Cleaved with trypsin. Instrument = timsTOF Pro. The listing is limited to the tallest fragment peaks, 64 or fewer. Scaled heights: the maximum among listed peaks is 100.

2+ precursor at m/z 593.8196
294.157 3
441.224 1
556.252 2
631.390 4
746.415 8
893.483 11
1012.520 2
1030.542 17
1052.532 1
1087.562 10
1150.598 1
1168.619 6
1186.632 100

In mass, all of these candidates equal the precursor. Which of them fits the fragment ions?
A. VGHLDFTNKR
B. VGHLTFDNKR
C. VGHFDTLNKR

Answer: C
The matched b and y ions number 5 for A, 5 for B and 9 for C.

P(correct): 99%
What each peak is: 294.157 b3; 441.224 b4; 556.252 b5; 631.390 y5; 746.415 y6; 893.483 y7; 1012.520 b9; 1030.542 y8; 1087.562 y9; 1186.632 prec